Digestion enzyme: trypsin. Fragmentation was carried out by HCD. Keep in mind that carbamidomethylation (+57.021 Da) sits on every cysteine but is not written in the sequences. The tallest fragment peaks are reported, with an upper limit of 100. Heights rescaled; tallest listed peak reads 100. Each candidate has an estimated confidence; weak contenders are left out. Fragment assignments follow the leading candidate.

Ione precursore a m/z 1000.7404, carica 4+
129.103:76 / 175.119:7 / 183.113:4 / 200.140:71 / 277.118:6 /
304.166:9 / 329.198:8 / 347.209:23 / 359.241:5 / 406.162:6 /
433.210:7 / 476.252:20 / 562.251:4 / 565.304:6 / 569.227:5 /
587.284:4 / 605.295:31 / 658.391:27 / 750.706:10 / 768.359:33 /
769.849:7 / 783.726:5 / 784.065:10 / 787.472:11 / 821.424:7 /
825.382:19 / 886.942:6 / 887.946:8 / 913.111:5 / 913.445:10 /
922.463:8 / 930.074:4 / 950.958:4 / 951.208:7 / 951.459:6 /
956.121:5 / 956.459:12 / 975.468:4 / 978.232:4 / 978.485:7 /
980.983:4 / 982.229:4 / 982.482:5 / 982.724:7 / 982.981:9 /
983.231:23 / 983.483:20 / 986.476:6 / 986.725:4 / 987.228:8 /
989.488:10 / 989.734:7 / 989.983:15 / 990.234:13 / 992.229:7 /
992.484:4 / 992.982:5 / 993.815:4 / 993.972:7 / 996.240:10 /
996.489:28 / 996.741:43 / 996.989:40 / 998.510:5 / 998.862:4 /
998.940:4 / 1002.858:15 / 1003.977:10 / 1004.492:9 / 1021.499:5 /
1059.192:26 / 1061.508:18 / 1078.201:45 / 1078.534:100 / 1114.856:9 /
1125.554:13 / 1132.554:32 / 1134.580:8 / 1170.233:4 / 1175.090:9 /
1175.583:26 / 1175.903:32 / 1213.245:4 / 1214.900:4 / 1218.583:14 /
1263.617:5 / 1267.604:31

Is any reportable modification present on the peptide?
No, none to report.

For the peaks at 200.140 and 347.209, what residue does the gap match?
Spacing 147.069 -> phenylalanine (F), residue mass 147.068.

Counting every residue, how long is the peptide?
34 residues in total.

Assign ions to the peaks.
175.119 [y1 +R], 359.241 [y3 +AI], 658.391 [y6 +AVE], 565.304 [y10^2], 886.942 [y15^2], 922.463 [y16^2 +A], 1061.508 [y18^2 +DY], 1125.554 [y19^2 +K], 750.706 [y19^3], 1175.090 [y20^2 +V], 783.726 [y20^3], 821.424 [y21^3 +I], 913.111 [y23^3 +CD], 956.121 [y24^3 +E], 993.815 [y25^3 +I], 1059.192 [y27^3 +PV], 1078.201 [y28^3 +G], 1132.554 [y29^3 +Y], 1218.583 [y31^3 +EE], 1267.604 [y32^3 +F], 950.958 [y32^4], 982.981 [y33^4 +K], 200.140 [b2 +AK], 347.209 [b3 +F], 476.252 [b4 +E], 605.295 [b5 +E], 768.359 [b6 +Y], 825.382 [b7 +G], 1021.499 [b9 +PV], 1134.580 [b10 +I], 1263.617 [b11 +E], 769.849 [b13^2 +CD], 1114.856 [b28^3], 183.113 [b2-NH3], 329.198 [b3-H2O], 587.284 [b5-H2O], 996.240 [p-H2O^4], 996.489 [p-NH3^4], 277.118 [int(FE)], 406.162 [int(FEE)], 569.227 [int(FEEY)], 784.065 [y20^3 13C], 913.445 [y23^3 13C], 951.208 [y32^4 13C], 951.459 [y32^4 13C2], 956.459 [y24^3 13C], 983.231 [y33^4 13C], 983.483 [y33^4 13C2], 996.741 [p-NH3^4 13C], 996.989 [p-NH3^4 13C2], 1078.534 [y28^3 13C]

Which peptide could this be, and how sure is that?
AKFEEYGPVIECDIVKDYAFVHMERAEDAVEAIR
Match probability: 99%